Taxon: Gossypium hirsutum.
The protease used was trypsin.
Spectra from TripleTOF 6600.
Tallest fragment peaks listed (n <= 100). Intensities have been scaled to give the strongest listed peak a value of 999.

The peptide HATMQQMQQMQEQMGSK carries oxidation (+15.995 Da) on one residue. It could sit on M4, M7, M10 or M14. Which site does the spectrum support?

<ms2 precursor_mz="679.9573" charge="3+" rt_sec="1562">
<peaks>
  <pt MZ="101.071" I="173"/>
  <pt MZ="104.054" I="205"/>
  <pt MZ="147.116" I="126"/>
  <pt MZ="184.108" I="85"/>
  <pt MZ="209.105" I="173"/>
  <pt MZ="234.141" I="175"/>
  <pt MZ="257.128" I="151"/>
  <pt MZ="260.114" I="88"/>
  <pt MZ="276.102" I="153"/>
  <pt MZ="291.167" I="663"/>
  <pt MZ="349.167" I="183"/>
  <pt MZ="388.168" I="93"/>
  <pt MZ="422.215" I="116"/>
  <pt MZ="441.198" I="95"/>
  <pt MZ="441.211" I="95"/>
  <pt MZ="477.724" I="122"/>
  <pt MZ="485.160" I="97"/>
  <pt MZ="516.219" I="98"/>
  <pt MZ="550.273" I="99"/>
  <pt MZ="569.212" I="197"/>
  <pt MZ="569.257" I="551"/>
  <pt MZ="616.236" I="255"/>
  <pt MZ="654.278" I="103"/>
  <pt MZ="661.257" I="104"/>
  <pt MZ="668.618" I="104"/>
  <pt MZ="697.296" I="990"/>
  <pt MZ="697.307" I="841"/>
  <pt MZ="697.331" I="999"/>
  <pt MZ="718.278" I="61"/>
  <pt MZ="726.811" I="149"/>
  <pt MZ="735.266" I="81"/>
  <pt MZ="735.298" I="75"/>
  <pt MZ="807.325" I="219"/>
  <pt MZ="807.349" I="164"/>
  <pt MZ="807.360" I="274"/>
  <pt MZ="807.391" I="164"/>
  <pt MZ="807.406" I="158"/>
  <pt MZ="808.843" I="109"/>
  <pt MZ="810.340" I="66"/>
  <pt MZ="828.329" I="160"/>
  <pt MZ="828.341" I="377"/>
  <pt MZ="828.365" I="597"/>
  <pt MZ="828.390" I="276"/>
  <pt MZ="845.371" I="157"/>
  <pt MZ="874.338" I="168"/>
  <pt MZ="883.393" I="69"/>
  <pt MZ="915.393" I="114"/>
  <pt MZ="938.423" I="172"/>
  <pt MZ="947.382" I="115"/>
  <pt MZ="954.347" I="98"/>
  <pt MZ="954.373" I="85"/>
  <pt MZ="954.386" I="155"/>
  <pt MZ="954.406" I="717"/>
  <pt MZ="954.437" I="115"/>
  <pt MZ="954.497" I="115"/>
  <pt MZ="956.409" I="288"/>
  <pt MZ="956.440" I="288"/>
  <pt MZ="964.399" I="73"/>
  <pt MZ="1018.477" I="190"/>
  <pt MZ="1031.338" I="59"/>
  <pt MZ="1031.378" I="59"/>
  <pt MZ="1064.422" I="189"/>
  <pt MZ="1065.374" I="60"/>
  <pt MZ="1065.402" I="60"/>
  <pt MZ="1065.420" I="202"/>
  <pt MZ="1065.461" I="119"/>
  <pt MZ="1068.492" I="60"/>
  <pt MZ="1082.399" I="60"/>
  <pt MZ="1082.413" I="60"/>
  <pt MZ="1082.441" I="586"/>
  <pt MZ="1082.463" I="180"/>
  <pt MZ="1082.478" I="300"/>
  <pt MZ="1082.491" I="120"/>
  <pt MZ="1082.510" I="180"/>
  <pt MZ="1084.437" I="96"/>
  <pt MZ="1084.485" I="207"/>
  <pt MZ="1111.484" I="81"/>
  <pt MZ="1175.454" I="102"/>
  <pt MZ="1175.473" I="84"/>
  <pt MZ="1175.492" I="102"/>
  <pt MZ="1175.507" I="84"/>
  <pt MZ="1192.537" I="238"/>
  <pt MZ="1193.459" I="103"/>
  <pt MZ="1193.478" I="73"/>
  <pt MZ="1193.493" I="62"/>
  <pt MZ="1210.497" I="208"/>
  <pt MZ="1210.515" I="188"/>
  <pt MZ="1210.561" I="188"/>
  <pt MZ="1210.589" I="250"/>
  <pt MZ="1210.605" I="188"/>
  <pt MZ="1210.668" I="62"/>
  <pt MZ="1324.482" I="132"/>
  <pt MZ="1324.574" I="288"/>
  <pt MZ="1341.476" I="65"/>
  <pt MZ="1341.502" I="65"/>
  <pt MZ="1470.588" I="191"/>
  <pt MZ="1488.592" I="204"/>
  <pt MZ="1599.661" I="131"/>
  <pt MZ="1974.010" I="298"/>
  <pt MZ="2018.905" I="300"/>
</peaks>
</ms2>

The evidence from b7 at 828.341, y8 at 954.406 and b8 at 956.409 fits M10 and not M7. y4 at 422.215, y7 at 807.360 and b12 at 1488.592 will fit M10 but will not fit M14. ion(s): b5 at 569.257, b6 at 697.307 and y8 at 954.406 | fits: M10 | does not fit: M4. The site turns out to be M10: HATMQQMQQM[Oxidation]QEQMGSK.

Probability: 99%
Ions assigned: 101.071 (imm(Q)); 104.054 (imm(M)); 209.105 (b2); 234.141 (y2); 276.102 (int MGS); 291.167 (y3); 388.168 (int MQQ); 422.215 (y4); 441.198 (b4); 550.273 (y5); 569.257 (b5); 697.307 (b6); 726.811 (y12-NH3^2+); 807.360 (y7); 808.843 (b13^2+); 810.340 (b7-H2O); 828.341 (b7); 874.338 (b14^2+); 883.393 (y15-CH4SO^2+); 915.393 (y15^2+); 954.406 (y8); 956.409 (b8); 1065.420 (y9-NH3); 1082.463 (y9); 1084.485 (b9); 1193.493 (y10-NH3); 1210.515 (y10); 1470.588 (b12-H2O); 1488.592 (b12); 1599.661 (b13-NH3)